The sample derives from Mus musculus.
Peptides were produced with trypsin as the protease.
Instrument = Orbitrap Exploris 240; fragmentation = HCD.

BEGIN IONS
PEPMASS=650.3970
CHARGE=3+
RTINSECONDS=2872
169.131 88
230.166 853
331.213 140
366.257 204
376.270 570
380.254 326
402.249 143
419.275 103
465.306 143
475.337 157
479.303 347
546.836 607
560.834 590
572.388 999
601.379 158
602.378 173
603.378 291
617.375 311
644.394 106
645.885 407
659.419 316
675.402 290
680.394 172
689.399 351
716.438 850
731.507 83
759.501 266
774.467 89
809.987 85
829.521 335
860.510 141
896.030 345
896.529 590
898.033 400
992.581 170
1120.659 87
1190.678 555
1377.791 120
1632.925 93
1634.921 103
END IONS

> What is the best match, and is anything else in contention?
1) [TMT6plex]-TAK[TMT6plex]PTYLGSPVK[TMT6plex]	very strong

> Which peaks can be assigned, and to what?
230.166: whole tag, 331.213: b1, 376.270: y1, 380.254: b3++, 402.249: b2, 475.337: y2, 479.303: b5++, 560.834: b6++, 572.388: y3, 617.375: b7++, 644.394: p-H2O+++, 645.885: b8++, 659.419: y4, 680.394: b9-H2O++, 689.399: b9++, 716.438: y5, 731.507: a3, 759.501: b3, 774.467: y10++, 809.987: y11++, 829.521: y6, 992.581: y7, 1120.659: b6, 1190.678: y9, 1377.791: b9

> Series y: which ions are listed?
y1, y2, y3, y4, y5, y6, y7, y9, y10 and y11.

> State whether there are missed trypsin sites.
Count: 0.

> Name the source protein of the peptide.
MAP7 domain-containing protein 2 (Map7d2, A2AG50), residues 349 to 360.

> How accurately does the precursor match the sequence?
Taking 650.4061 as the calculated m/z, the error equals -14.0 ppm.